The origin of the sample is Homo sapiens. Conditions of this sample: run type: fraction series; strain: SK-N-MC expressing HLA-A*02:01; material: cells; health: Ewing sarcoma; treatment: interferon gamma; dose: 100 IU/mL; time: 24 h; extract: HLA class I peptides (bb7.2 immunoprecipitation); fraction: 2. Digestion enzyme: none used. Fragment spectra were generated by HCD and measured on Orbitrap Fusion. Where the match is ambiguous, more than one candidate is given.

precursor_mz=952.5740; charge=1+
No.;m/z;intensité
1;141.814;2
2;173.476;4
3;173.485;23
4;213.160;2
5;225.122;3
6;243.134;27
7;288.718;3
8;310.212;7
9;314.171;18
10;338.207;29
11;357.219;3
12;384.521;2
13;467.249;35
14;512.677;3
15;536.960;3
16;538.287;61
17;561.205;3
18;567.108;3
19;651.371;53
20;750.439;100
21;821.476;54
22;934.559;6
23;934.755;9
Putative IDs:
- [-17.0265]-QLLEALVAL [high]
Molecular formula: C45H77N9O13
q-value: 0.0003
Protein: Zinc finger C3H1 domain-containing protein (ZFC3H1, O60293)
Residues: 1637-1645
Species: Homo sapiens
Order not shown by the fragments: Q1-L2
Marked peaks: internal-LV 213.16 | b_2 225.12 | internal-LE 243.13 | a_3 310.21 | internal-LEA 314.17 | b_3 338.21 | b_4 467.25 | b_5 538.29 | b_6 651.37 | b_7 750.44 | b_8 821.48 | precursor-H2O 934.56